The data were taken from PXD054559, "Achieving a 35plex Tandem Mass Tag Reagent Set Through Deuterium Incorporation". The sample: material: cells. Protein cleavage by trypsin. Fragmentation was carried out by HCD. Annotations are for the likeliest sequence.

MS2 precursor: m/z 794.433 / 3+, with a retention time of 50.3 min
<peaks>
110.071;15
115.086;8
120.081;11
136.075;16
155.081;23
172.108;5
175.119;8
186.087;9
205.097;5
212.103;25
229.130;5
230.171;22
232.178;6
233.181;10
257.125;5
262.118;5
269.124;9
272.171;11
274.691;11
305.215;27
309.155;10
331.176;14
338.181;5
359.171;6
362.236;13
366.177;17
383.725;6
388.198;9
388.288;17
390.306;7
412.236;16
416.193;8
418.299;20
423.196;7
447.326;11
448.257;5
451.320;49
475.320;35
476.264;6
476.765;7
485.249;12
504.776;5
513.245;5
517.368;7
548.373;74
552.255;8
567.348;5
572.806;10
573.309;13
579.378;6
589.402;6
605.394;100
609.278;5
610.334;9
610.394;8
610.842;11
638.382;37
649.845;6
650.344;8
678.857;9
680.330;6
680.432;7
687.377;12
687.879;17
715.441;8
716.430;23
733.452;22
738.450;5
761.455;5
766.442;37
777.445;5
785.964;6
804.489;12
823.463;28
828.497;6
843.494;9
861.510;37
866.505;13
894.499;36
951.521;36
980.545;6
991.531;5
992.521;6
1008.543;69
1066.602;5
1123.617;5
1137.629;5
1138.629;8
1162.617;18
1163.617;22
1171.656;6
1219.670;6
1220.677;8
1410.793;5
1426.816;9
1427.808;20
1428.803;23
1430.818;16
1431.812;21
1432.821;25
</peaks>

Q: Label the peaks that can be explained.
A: 451.320: y1, 548.373: y2, 274.691: y2++, 605.394: y3, 733.452: y4, 804.489: y5, 861.510: y6, 1219.670: y10, 687.377: y12++, 362.236: b1, 475.320: b2, 638.382: b3, 766.442: b4, 823.463: b5, 894.499: b6, 951.521: b7, 1008.543: b8, 1162.617: b10, 715.441: y4-H2O, 716.430: y4-NH3, 447.326: a2, 610.394: a3, 738.450: a4, 866.505: a6, 980.545: a8, 155.081: int(GP), 186.087: int(QG), 205.097: int(GF), 212.103: int(GGP), 257.125: int(QGA), 262.118: int(GGF), 269.124: int(GGPG), 309.155: int(GPGP), 359.171: int(PGGF), 366.177: int(PGPGG), 416.193: int(PGGFG), 513.245: int(PGPGGF), 120.081: imm(F), 136.075: imm(Y), 305.215: tag ion, 687.879: y12++ isotope, 1163.617: b10 isotope, 1220.677: y10 isotope

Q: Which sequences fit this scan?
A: [TMTpro]-GLYQGAGGPGPGGFGAQGPK[TMTpro]
Confidence: 99%

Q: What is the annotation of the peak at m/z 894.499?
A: The peak at m/z 894.499 is b6: the first 6 residues (GLYQGA), charge 1+.